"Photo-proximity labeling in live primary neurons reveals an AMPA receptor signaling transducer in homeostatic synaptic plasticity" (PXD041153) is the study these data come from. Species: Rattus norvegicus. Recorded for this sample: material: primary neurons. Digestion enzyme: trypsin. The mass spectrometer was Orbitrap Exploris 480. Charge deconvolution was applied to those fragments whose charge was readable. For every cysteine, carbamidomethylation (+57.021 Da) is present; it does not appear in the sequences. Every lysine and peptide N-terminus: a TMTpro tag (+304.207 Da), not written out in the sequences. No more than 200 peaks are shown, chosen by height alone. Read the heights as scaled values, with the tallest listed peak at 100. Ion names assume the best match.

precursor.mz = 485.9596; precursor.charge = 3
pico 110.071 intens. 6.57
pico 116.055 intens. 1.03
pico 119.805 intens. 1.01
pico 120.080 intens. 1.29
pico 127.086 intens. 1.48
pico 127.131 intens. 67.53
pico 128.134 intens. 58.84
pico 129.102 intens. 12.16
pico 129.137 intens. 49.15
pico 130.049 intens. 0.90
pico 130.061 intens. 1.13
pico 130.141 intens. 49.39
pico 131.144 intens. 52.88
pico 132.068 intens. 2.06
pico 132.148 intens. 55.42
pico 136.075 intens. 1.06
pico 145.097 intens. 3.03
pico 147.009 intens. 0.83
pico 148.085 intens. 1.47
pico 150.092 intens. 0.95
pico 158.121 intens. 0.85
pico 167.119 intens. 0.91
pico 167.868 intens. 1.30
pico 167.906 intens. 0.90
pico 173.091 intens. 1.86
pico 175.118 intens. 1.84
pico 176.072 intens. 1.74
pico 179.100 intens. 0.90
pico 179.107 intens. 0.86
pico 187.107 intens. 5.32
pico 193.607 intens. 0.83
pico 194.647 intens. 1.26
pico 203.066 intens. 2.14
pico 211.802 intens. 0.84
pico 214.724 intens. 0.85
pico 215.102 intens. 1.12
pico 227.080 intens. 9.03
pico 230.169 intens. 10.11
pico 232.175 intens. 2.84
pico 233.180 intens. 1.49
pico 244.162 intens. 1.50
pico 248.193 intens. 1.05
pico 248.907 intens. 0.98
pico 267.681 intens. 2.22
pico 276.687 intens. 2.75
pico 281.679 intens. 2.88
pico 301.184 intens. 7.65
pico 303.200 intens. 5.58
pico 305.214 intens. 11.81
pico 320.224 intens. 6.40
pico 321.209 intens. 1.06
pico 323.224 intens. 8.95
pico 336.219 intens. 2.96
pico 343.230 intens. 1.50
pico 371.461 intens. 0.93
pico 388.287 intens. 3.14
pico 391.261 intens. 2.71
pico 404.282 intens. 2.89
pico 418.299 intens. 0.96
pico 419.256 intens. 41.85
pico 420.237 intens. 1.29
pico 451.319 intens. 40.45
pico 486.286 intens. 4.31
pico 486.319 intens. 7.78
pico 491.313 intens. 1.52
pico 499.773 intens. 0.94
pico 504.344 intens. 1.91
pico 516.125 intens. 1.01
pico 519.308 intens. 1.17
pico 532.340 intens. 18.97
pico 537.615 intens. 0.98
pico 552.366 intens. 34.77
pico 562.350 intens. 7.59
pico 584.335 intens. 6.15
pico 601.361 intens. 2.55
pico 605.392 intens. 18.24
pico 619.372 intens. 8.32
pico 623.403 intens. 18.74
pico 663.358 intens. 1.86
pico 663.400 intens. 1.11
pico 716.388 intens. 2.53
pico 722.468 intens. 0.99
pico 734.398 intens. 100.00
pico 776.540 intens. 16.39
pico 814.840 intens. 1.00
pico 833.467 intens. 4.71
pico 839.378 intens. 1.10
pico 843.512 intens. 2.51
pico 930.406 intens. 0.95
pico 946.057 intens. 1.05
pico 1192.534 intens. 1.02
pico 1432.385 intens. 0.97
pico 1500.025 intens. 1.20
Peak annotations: y1 +K at 451.319, y2 +T at 552.366, y2^2+ at 276.687, y3 +A at 623.403, y4 +V at 722.468, y7^2+ +LSD at 519.308, b1 +N at 419.256, b2 +L at 532.340, b3 +S at 619.372, b4 +D at 734.398, b5 +V at 833.467, y2-18^2+ at 267.681, y3-18 at 605.392, y3-18^2+ at 303.200, b3-18 at 601.361, b4-18 at 716.388, a1 at 391.261, a2 at 504.344, int(AT-28) at 145.097, int(AT) at 173.091, int(DV-28) at 187.107, int(SD) at 203.066, int(DV) at 215.102, whole tag at 305.214, reporter at 127.131, reporter at 128.134, reporter at 129.137, reporter at 130.141, reporter at 131.144, reporter at 132.148
Interpretation: NLSDVATK (0.99)
Elemental formula: C51[13C]14H112N12[15N]4O20; Calculated mass: 1454.8590 Da; Precursor mass error: -1.4 ppm; Share of listed intensity explained: 79%; Bond coverage: 7 of 7; Species: Rattus norvegicus; Measured neutral mass: 1454.857 Da; Stretches of unproven order: none